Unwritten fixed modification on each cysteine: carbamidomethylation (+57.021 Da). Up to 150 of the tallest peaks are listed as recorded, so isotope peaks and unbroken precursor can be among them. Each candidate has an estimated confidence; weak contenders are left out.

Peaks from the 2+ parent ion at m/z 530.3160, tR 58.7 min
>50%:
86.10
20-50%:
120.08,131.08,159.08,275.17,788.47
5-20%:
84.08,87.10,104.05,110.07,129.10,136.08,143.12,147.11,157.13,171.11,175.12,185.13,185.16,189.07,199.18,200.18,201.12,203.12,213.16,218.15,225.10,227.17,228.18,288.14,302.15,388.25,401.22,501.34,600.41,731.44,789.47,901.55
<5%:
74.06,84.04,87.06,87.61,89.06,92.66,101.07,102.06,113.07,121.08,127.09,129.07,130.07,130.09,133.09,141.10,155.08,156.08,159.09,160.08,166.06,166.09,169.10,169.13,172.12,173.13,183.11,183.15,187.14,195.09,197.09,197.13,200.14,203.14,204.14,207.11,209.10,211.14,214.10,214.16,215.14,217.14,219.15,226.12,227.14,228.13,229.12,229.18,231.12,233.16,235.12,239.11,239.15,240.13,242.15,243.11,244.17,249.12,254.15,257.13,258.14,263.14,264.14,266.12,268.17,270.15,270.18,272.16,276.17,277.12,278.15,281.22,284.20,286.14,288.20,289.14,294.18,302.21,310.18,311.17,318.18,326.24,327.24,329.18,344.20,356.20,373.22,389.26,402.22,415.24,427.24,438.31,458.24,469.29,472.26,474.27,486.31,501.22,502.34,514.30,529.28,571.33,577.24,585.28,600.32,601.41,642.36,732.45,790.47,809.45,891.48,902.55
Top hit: SALGMVLLGAK
Assignment confidence: 99%
PTMs: none
Formula: C47H86N12O13S
Theoretical neutral mass: 1058.6158 Da
Intensity explained: 69%
Bond coverage: 9 of 10
Measured neutral mass: 1058.617 Da
Peptide ends: one end was not made by the enzyme
Fragment matches:
84.08	K-NH3 immonium
86.10	L/I immonium
87.10	L/I immonium isotope
101.07	GA-CO internal
104.05	M immonium
129.07	GA internal
129.10	y1-H2O
130.09	y1-NH3
131.08	a2
143.12	LG-CO internal
147.11	y1
157.13	AL-CO internal
159.08	b2
160.08	b2 isotope
171.11	LG internal
172.12	LG internal isotope
185.13	AL internal
185.16	VL-CO internal
189.07	GM internal
199.18	LL-CO internal
200.14	y2-H2O
201.12	y2-NH3
203.12	MV-CO internal
213.16	VL internal
214.16	VL internal isotope
218.15	y2
227.17	LL internal
231.12	MV internal
242.15	ALG internal
244.17	a3
254.15	b3-H2O
258.14	y3-NH3
272.16	b3
275.17	y3
276.17	y3 isotope
284.20	LLG internal
288.14	GMV internal
289.14	GMV internal isotope
302.15	LGM internal
311.17	b4-H2O
326.24	VLL internal
329.18	b4
344.20	MVL internal
388.25	y4
389.26	y4 isotope
401.22	LGMV internal
402.22	LGMV internal isotope
501.34	y5
502.34	y5 isotope
600.41	y6
601.41	y6 isotope
731.44	y7
732.45	y7 isotope
788.47	y8
789.47	y8 isotope
790.47	y8 2nd isotope
901.55	y9
902.55	y9 isotope

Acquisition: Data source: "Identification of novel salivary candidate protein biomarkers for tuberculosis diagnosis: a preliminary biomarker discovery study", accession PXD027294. The sample was prepared from Homo sapiens. Conditions of this sample: material: saliva. The enzyme used for digestion was trypsin. The peptide ions were fragmented by HCD; the mass spectrometer was Q Exactive.